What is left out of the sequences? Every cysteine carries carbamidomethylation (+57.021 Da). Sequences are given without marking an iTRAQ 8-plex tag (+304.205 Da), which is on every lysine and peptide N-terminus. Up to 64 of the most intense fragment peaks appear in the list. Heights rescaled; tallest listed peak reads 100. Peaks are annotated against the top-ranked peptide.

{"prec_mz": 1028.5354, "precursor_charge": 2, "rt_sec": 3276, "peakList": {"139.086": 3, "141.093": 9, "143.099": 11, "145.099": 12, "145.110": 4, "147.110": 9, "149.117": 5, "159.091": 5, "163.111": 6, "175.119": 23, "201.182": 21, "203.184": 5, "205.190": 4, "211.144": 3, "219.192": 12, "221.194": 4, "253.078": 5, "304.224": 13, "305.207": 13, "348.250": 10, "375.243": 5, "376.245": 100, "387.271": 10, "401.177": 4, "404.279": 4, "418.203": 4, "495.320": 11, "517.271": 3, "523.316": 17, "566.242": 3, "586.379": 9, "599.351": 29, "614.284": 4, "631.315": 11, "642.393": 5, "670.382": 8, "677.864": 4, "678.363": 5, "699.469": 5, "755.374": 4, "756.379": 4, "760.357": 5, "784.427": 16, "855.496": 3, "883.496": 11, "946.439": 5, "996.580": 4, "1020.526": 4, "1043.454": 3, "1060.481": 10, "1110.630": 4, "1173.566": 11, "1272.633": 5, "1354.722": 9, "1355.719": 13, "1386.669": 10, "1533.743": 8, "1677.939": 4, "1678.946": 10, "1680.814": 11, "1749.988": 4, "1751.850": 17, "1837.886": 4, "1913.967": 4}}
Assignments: 159.091 -> Imm-W, 175.119 -> y1, 348.250 -> a1, 376.245 -> b1, 401.177 -> y3-NH3, 418.203 -> y3, 495.320 -> a2, 517.271 -> y4, 523.316 -> b2, 614.284 -> y5-NH3, 631.315 -> y5, 642.393 -> a3, 670.382 -> b3, 760.357 -> y6, 784.427 -> b4, 855.496 -> a5, 883.496 -> b5, 946.439 -> y7, 996.580 -> b6, 1043.454 -> y8-NH3, 1060.481 -> y8, 1110.630 -> b7, 1173.566 -> y9, 1272.633 -> y10, 1386.669 -> y11, 1533.743 -> y12, 1680.814 -> y13
Proposed sequence: AFFNVINWENVNER - firm
Bonds covered: 12 of 13; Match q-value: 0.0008; Observed mass: 2055.056 Da; Residues whose order the peaks leave open: N12-E13

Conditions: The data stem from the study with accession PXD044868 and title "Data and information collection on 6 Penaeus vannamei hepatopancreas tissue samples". In terms of species, the sample is from Penaeus vannamei. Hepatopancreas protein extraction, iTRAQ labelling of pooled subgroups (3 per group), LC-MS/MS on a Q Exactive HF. Conditions of this sample: material: hepatopancreas; treatment: white spot syndrome virus infection; time: 12 h post infection. The digesting enzyme was trypsin. What were the spectra measured on? Q Exactive HF.